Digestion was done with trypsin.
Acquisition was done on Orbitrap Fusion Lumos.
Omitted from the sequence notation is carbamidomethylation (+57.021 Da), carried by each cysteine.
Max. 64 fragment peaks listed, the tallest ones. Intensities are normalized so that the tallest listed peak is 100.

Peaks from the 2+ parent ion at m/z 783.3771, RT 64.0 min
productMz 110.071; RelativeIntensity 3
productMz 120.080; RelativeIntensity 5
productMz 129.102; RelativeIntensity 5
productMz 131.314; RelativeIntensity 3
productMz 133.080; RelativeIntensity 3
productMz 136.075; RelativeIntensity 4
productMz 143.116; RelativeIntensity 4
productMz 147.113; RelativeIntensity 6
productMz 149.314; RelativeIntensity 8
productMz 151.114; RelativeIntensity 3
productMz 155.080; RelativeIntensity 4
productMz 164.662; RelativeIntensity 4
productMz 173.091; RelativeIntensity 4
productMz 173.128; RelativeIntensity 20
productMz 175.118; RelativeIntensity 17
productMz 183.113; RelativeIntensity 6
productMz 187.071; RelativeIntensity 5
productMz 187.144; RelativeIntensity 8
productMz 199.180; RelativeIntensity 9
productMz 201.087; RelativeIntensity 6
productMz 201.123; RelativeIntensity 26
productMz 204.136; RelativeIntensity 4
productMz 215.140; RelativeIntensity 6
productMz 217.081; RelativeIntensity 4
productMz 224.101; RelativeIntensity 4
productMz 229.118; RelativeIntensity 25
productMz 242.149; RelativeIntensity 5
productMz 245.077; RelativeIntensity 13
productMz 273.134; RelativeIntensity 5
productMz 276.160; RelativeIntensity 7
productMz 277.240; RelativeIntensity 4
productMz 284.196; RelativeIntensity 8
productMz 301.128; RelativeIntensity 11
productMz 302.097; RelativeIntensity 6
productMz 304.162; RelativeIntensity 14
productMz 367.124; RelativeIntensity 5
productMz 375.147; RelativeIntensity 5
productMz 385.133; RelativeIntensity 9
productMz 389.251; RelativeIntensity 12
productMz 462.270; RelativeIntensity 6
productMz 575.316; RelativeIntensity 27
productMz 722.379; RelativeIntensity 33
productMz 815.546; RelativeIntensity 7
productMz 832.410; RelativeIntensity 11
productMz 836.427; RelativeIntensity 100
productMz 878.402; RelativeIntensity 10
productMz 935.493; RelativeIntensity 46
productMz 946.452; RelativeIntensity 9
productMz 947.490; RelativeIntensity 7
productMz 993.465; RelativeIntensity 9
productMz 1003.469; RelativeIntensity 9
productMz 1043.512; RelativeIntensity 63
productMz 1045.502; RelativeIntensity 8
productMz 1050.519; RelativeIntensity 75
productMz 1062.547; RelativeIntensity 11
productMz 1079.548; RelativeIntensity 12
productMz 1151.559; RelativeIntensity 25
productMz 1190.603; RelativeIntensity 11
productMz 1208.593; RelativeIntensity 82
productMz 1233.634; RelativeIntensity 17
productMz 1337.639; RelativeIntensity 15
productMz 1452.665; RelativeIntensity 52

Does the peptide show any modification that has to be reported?
None.

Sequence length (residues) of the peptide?
Length: 14 residues.

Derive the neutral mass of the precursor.
From (m/z − 1.00728) × 2 we get 1564.740 Da.

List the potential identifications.
IDEGTDVNFGELTR - 99%

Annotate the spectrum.
836.427 y7; 1208.593 y11; 1050.519 y9; 1452.665 y13; 935.493 y8; 722.379 y6; 575.316 y5; 201.123 a2; 229.118 b2; 1151.559 y10; 175.118 y1; 1337.639 y12; 245.077 int. DE; 389.251 y3; 187.144 int. LT-CO; 302.097 int. DEG; 215.140 int. LT; 187.071 int. EG; 120.080 F immonium; 217.081 int. TD

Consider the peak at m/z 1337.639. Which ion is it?
Identity of m/z 1337.639: y12 - the last 12 residues (EGTDVNFGELTR), charge 1+.

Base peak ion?
It is y7 at m/z 836.427: the last 7 residues (NFGELTR), charge 1+.